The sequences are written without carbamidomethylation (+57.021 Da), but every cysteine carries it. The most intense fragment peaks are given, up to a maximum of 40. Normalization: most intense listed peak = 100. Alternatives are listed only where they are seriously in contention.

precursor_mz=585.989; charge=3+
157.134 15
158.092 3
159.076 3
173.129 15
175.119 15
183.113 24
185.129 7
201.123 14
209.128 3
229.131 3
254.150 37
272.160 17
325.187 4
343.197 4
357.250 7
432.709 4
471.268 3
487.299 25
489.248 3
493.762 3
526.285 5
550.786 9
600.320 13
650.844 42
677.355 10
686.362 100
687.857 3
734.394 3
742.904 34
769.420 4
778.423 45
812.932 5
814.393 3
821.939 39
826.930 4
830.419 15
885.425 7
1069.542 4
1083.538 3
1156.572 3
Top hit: LSAIATVNRPMDAVAAR
Confidence: near certain, 99%
Lower-ranked matches: none
Monoisotopic mass: 1754.9461 Da | Protein match: Ferredoxin reductase (FRAAL3171, Q0RKZ0) | Location: 353-369 | Organism: Frankia alni | Stretches of unproven order: P10-D12, A13-A16
Assignments: {"y13++": 686.362, "y15++": 778.423, "y12++": 650.844, "y16++": 821.939, "b3-H2O+": 254.150, "y14++": 742.904, "y5+": 487.299, "b2-H2O+": 183.113, "b3+": 272.160, "y1+": 175.119, "y8+": 830.419, "internal-AI-CO": 157.134, "a2+": 173.129, "b2+": 201.123, "y11++": 600.320, "y13-H2O++": 677.355, "y10++": 550.786, "internal-AI": 185.129, "y16-H2O++": 812.932, "internal-SAIA": 343.197, "y15-H2O++": 769.420, "internal-TVNR": 471.268, "y2-NH3+": 229.131, "y1-NH3+": 158.092, "y10-NH3+": 1083.538, "y9++": 493.762, "y14-NH3++": 734.394, "internal-SA": 159.076}

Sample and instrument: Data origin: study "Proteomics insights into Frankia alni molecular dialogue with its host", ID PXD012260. The sample was prepared from Frankia alni ACN14a. Sample details: strain: ACN14a. The peptides result from digestion with trypsin. Instrument = Q Exactive.